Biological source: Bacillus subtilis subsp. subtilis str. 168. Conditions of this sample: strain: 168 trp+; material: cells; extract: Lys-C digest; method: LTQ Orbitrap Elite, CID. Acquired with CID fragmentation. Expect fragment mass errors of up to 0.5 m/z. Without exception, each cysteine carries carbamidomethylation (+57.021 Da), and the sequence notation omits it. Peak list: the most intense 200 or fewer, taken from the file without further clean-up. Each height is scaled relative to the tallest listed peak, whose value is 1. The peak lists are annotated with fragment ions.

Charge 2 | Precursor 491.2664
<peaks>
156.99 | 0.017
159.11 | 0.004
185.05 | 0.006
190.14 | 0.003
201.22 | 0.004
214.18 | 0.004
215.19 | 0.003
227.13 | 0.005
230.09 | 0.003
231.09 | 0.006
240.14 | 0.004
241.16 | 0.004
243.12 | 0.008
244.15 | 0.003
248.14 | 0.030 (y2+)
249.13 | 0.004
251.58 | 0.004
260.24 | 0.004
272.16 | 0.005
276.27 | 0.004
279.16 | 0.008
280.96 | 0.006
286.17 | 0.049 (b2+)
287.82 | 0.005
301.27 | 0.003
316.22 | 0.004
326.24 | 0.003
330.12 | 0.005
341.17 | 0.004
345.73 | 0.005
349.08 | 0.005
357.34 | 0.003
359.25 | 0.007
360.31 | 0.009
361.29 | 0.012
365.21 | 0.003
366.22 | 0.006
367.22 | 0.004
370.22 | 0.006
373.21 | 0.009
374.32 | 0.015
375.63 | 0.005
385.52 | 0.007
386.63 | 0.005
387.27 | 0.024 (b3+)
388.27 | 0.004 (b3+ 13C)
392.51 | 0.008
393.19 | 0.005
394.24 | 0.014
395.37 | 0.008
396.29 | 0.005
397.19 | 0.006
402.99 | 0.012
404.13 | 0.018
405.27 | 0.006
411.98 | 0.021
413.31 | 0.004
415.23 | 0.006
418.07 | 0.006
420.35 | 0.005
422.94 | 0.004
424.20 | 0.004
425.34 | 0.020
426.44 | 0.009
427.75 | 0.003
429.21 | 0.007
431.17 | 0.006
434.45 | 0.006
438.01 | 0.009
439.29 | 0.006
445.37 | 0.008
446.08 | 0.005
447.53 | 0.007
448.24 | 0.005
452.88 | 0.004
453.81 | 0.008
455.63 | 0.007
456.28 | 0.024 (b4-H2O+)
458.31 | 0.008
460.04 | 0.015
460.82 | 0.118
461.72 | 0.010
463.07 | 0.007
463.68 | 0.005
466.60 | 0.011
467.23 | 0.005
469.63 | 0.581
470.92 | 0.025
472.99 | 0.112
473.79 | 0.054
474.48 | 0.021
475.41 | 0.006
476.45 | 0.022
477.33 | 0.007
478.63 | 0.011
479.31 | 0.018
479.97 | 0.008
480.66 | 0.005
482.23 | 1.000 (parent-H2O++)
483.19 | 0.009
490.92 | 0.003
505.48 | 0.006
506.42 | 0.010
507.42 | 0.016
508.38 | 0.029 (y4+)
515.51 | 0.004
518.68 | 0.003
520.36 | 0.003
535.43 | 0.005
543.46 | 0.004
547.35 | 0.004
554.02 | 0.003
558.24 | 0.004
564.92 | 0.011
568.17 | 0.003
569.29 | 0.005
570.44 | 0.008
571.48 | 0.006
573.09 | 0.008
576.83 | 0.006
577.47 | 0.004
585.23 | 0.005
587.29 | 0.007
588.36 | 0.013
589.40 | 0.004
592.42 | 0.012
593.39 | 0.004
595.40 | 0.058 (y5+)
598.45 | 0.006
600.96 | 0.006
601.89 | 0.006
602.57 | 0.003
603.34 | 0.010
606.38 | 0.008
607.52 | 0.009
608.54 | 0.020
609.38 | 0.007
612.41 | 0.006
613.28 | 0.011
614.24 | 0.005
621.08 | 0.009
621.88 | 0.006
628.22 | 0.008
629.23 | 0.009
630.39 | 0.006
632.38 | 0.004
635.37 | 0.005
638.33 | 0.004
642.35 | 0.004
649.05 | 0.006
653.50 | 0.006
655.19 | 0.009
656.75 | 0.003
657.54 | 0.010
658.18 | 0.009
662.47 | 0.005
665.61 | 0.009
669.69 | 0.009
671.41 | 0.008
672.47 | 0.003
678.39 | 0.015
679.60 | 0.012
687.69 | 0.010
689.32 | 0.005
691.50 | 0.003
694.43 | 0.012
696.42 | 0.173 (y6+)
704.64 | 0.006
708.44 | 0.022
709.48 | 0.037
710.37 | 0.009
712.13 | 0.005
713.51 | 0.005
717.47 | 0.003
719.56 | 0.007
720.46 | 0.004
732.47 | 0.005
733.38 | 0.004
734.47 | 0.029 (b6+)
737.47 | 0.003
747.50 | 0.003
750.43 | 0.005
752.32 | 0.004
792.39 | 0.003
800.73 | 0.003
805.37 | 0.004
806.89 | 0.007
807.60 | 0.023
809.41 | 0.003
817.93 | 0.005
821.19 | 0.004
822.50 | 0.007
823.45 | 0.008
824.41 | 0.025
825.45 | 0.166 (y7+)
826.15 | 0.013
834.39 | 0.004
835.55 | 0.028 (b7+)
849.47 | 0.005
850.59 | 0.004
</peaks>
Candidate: (+43.01)-LETSFITK - 85%
Mods: carbamylation on the N-terminus | Monoisotopic mass: 980.5179 Da | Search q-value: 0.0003 | Protein match: D-3-phosphoglycerate dehydrogenase (serA, P35136) | Location: 358-365 | Measured neutral mass: 980.518 Da